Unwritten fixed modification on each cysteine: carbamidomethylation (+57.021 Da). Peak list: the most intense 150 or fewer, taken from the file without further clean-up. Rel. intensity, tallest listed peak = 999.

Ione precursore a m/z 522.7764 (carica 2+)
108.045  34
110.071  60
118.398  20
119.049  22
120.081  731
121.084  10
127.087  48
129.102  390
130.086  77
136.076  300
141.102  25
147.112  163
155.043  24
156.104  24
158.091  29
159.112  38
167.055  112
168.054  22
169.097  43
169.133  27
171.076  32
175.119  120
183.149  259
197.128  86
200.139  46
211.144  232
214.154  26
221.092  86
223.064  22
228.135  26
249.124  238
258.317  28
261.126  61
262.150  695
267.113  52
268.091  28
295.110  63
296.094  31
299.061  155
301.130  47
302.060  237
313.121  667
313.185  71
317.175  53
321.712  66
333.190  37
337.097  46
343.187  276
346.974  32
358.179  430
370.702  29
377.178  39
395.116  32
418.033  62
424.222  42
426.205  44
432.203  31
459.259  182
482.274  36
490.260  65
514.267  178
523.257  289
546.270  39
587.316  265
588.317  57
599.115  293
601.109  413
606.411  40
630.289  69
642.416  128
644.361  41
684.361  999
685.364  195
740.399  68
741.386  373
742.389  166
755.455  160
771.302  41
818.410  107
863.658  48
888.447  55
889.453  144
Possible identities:
  GVFGPPLN[Deamidated]SR (confidence 0.99)
Formula: C47H73N13O14; Theoretical neutral mass: 1043.5400 Da; Precursor error: -1.7 ppm; Bonds covered: 8 of 9; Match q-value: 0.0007; Protein: Dynein axonemal heavy chain 7 (Dhc36C, A0A6H2EJG3); Observed mass: 1043.538 Da; Stretches of unproven order: G1-V2
Annotation:
y1+ 175.12
y2+ 262.15
y3+ 377.18
y4+ 490.26
y5+ 587.32
y6+ 684.36
y7+ 741.39
y8+ 888.45
y1-NH3+ 158.09
a2+ 129.10
parent-NH3++ 514.27
F immonium 120.08
F immonium isotope 121.08
y5+ isotope 588.32
y6+ isotope 685.36
y7+ isotope 742.39

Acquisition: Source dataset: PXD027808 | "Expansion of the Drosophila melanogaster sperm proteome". Organism of origin: Drosophila melanogaster. Recorded for this sample: strain: w1118; material: sperm from seminal vesicles; time: 7 days old; medium: cornmeal medium. The protease here was trypsin. The experiment used Q Exactive as its mass spectrometer.